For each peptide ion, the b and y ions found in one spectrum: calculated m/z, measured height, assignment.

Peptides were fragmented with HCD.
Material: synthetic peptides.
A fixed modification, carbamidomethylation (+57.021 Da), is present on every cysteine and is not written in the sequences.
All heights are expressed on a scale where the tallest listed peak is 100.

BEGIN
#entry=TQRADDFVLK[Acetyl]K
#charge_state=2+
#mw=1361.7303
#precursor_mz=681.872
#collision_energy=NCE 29
| mz | I | assignment |
| :--- | :--- | :--- |
| 147.113 | 35 | y1 |
| 230.114 | 2 | b2 |
| 317.218 | 90 | y2 |
| 386.215 | 4 | b3 |
| 417.691 | 4 | b7++ |
| 430.302 | 38 | y3 |
| 467.225 | 7 | b8++ |
| 523.767 | 2 | b9++ |
| 529.371 | 5 | y4 |
| 572.279 | 17 | b5 |
| 608.820 | 6 | b10++ |
| 631.349 | 2 | y10++ |
| 676.439 | 25 | y5 |
| 687.306 | 55 | b6 |
| 791.466 | 9 | y6 |
| 834.374 | 26 | b7 |
| 933.442 | 68 | b8 |
| 977.530 | 5 | y8 |
| 1046.526 | 100 | b9 |
| 1216.632 | 47 | b10 |
END

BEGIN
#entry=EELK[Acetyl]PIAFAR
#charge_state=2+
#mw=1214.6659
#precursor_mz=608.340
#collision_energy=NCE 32
| mz | I | assignment |
| :--- | :--- | :--- |
| 175.119 | 2 | y1 |
| 246.156 | 1 | y2 |
| 259.092 | 8 | b2 |
| 337.703 | 3 | y6++ |
| 372.177 | 2 | b3 |
| 393.224 | 3 | y3 |
| 422.756 | 4 | y7++ |
| 464.262 | 6 | y4 |
| 542.282 | 1 | b4 |
| 577.346 | 2 | y5 |
| 674.398 | 100 | y6 |
| 844.504 | 9 | y7 |
| 957.588 | 6 | y8 |
END

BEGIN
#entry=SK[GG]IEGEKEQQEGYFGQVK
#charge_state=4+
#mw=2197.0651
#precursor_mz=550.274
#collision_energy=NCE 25
| mz | I | assignment |
| :--- | :--- | :--- |
| 147.113 | 4 | y1 |
| 216.134 | 1 | y4++ |
| 246.181 | 5 | y2 |
| 286.656 | 4 | b4++ |
| 289.668 | 21 | y5++ |
| 315.166 | 1 | b5++ |
| 330.177 | 17 | b2 |
| 371.200 | 8 | y6++ |
| 374.240 | 2 | y3 |
| 379.688 | 1 | b6++ |
| 381.860 | 5 | b9+++ |
| 399.711 | 3 | y7++ |
| 424.546 | 5 | b10+++ |
| 431.261 | 55 | y4 |
| 443.261 | 16 | b3 |
| 467.560 | 8 | b11+++ |
| 486.567 | 3 | b12+++ |
| 508.256 | 3 | b8++ |
| 572.286 | 35 | b9++ |
| 578.330 | 100 | y5 |
| 629.325 | 3 | b5 |
| 636.315 | 40 | b10++ |
| 700.836 | 15 | b11++ |
| 704.352 | 1 | y17+++ |
| 729.347 | 59 | b12++ |
| 741.393 | 29 | y6 |
| 758.368 | 6 | b6 |
| 785.381 | 1 | y13++ |
| 798.414 | 63 | y7 |
| 810.879 | 19 | b13++ |
| 813.892 | 8 | y14++ |
| 878.413 | 3 | y15++ |
| 927.457 | 12 | y8 |
| 1143.564 | 1 | b9 |
END

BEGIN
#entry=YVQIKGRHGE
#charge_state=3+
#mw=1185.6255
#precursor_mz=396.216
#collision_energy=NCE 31
| mz | I | assignment |
| :--- | :--- | :--- |
| 148.060 | 8 | y1 |
| 205.082 | 5 | y2 |
| 263.139 | 9 | b2 |
| 342.141 | 8 | y3 |
| 342.183 | 17 | y6++ |
| 391.198 | 5 | b3 |
| 398.725 | 25 | y7++ |
| 462.754 | 31 | y8++ |
| 498.242 | 3 | y4 |
| 512.288 | 100 | y9++ |
| 555.263 | 55 | y5 |
| 683.358 | 68 | y6 |
| 796.442 | 35 | y7 |
END

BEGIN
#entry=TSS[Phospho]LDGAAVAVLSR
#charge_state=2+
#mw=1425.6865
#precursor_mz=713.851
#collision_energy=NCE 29
| mz | I | assignment |
| :--- | :--- | :--- |
| 175.119 | 10 | y1 |
| 189.087 | 19 | b2 |
| 262.151 | 16 | y2 |
| 356.085 | 11 | b3 |
| 375.235 | 33 | y3 |
| 474.303 | 29 | y4 |
| 545.341 | 75 | y5 |
| 584.196 | 6 | b5 |
| 644.409 | 61 | y6 |
| 715.446 | 90 | y7 |
| 786.483 | 28 | y8 |
| 843.505 | 100 | y9 |
| 958.532 | 98 | y10 |
| 1071.616 | 24 | y11 |
| 1238.614 | 7 | y12 |
END

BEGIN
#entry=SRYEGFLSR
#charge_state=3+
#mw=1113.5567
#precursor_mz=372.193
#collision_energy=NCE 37
| mz | I | assignment |
| :--- | :--- | :--- |
| 175.119 | 64 | y1 |
| 188.121 | 2 | y3++ |
| 244.140 | 48 | b2 |
| 262.151 | 100 | y2 |
| 375.235 | 100 | y3 |
| 407.204 | 13 | b3 |
| 522.303 | 12 | y4 |
| 536.246 | 37 | b4 |
| 579.325 | 12 | y5 |
| 593.268 | 46 | b5 |
| 740.336 | 5 | b6 |
END

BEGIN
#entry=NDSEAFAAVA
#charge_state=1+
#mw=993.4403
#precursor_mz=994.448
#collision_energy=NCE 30
| mz | I | assignment |
| :--- | :--- | :--- |
| 189.123 | 10 | y2 |
| 230.077 | 67 | b2 |
| 260.160 | 8 | y3 |
| 317.109 | 27 | b3 |
| 446.152 | 55 | b4 |
| 517.189 | 100 | b5 |
| 664.257 | 51 | b6 |
| 735.294 | 64 | b7 |
| 806.332 | 52 | b8 |
| 905.400 | 7 | b9 |
END

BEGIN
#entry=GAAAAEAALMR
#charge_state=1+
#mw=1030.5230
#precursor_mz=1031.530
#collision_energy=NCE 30
| mz | I | assignment |
| :--- | :--- | :--- |
| 175.119 | 71 | y1 |
| 271.140 | 14 | b4 |
| 306.159 | 14 | y2 |
| 342.177 | 18 | b5 |
| 419.243 | 9 | y3 |
| 471.220 | 20 | b6 |
| 490.281 | 15 | y4 |
| 542.257 | 51 | b7 |
| 561.318 | 100 | y5 |
| 613.294 | 63 | b8 |
| 726.378 | 33 | b9 |
| 857.419 | 9 | b10 |
END

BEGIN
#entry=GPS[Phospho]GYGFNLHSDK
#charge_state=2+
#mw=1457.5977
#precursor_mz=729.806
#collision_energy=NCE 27
| mz | I | assignment |
| :--- | :--- | :--- |
| 147.113 | 10 | y1 |
| 155.081 | 15 | b2 |
| 262.140 | 11 | y2 |
| 322.080 | 22 | b3 |
| 349.172 | 49 | y3 |
| 379.101 | 2 | b4 |
| 459.227 | 4 | y8++ |
| 486.231 | 34 | y4 |
| 542.165 | 9 | b5 |
| 569.270 | 34 | y10++ |
| 599.315 | 14 | y5 |
| 652.769 | 19 | y11++ |
| 656.753 | 4 | b12++ |
| 701.295 | 4 | y12++ |
| 713.358 | 26 | y6 |
| 746.255 | 3 | b7 |
| 860.426 | 17 | y7 |
| 917.448 | 100 | y8 |
| 973.382 | 2 | b9 |
| 1080.511 | 24 | y9 |
| 1110.440 | 11 | b10 |
| 1137.532 | 65 | y10 |
| 1304.531 | 5 | y11 |
| 1312.499 | 3 | b12 |
END

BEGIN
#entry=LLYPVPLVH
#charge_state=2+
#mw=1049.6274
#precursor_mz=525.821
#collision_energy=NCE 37
| mz | I | assignment |
| :--- | :--- | :--- |
| 156.077 | 44 | y1 |
| 227.175 | 44 | b2 |
| 255.145 | 28 | y2 |
| 331.205 | 12 | y6++ |
| 368.229 | 4 | y3 |
| 412.737 | 3 | y7++ |
| 465.282 | 100 | y4 |
| 564.350 | 7 | y5 |
| 661.403 | 14 | y6 |
| 824.466 | 4 | y7 |
END

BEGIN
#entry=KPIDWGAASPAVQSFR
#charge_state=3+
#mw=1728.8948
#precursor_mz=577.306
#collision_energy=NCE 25
| mz | I | assignment |
| :--- | :--- | :--- |
| 175.119 | 2 | y1 |
| 269.143 | 2 | y4++ |
| 318.677 | 4 | y5++ |
| 322.187 | 2 | y2 |
| 339.239 | 1 | b3 |
| 384.706 | 4 | b7++ |
| 402.722 | 100 | y7++ |
| 409.219 | 12 | y3 |
| 420.224 | 6 | b8++ |
| 446.238 | 19 | y8++ |
| 454.266 | 2 | b4 |
| 463.740 | 13 | b9++ |
| 512.267 | 4 | b10++ |
| 537.278 | 29 | y4 |
| 547.785 | 4 | b11++ |
| 597.319 | 2 | b12++ |
| 636.346 | 23 | y5 |
| 697.367 | 6 | b6 |
| 707.383 | 16 | y6 |
| 768.404 | 16 | b7 |
| 804.436 | 57 | y7 |
| 839.441 | 25 | b8 |
| 891.468 | 8 | y8 |
| 926.473 | 32 | b9 |
| 962.505 | 2 | y9 |
| 1094.563 | 6 | b11 |
END

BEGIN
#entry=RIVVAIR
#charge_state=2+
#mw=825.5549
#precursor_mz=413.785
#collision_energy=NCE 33
| mz | I | assignment |
| :--- | :--- | :--- |
| 175.119 | 97 | y1 |
| 270.187 | 9 | b5++ |
| 288.203 | 4 | y2 |
| 359.240 | 8 | y3 |
| 369.261 | 12 | b3 |
| 458.309 | 19 | y4 |
| 468.329 | 28 | b4 |
| 539.366 | 100 | b5 |
| 557.377 | 62 | y5 |
| 652.450 | 33 | b6 |
| 670.461 | 59 | y6 |
END

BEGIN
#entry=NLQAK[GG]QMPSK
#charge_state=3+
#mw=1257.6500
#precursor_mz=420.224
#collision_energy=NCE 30
| mz | I | assignment |
| :--- | :--- | :--- |
| 147.113 | 21 | y1 |
| 166.102 | 3 | y3++ |
| 228.134 | 13 | b2 |
| 234.145 | 25 | y2 |
| 331.198 | 100 | y3 |
| 356.193 | 13 | b3 |
| 416.721 | 4 | y6++ |
| 427.230 | 5 | b4 |
| 452.239 | 7 | y7++ |
| 462.238 | 31 | y4 |
| 516.269 | 2 | y8++ |
| 572.811 | 4 | y9++ |
| 590.297 | 19 | y5 |
| 669.368 | 1 | b5 |
| 832.435 | 6 | y6 |
| 903.472 | 6 | y7 |
END

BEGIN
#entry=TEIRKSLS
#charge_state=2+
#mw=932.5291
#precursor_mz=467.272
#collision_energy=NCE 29
| mz | I | assignment |
| :--- | :--- | :--- |
| 106.050 | 6 | y1 |
| 219.134 | 13 | y2 |
| 358.208 | 5 | b6++ |
| 414.751 | 2 | b7++ |
| 628.378 | 2 | b5 |
| 715.410 | 100 | b6 |
| 828.494 | 11 | b7 |
END